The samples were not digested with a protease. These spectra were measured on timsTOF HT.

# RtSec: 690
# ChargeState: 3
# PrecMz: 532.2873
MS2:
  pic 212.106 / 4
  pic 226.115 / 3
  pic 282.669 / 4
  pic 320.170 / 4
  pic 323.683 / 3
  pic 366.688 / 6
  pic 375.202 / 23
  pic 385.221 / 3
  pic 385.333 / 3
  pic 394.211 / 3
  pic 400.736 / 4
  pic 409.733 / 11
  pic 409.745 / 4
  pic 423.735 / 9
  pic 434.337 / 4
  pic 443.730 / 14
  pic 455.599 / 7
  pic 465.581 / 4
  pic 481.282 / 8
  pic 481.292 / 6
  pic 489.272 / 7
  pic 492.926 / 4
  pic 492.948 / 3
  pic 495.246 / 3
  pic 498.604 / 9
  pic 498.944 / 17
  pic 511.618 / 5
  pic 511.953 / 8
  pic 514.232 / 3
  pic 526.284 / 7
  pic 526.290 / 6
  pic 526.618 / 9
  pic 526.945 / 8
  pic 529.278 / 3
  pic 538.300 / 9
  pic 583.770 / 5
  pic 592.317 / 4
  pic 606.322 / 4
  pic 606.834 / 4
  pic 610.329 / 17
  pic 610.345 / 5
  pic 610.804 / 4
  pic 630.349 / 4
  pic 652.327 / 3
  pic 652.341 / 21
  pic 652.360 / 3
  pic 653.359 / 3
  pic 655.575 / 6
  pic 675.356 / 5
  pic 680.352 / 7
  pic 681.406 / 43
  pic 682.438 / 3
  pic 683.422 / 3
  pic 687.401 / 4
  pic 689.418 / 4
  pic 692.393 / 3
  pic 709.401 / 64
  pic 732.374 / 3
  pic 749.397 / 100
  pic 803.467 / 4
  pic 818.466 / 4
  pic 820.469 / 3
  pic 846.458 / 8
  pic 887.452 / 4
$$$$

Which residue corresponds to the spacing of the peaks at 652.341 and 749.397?
A residue mass of 97.053, that of proline (P), matches the observed gap of 97.056.

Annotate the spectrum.
ion	m/z
y4	538.300
y5	652.341
y6	749.397
y6²⁺	375.202
y7²⁺	443.730
y12³⁺	489.272
b3	385.221
b5	610.329
b6	709.401
b7	846.458
b7²⁺	423.735
b9²⁺	529.278
b10²⁺	610.804
y6-NH3	732.374
y6-NH3²⁺	366.688
y11-NH3²⁺	675.356
b5-H2O	592.317
b11-NH3²⁺	680.352
a6	681.406
a7	818.466
parent-H2O³⁺	526.284
parent-NH3³⁺	526.618
YR internal	320.170
VRPQ internal	481.292

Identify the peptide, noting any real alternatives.
EVRPQVHPNYRVT
Reliability: near certain, 99%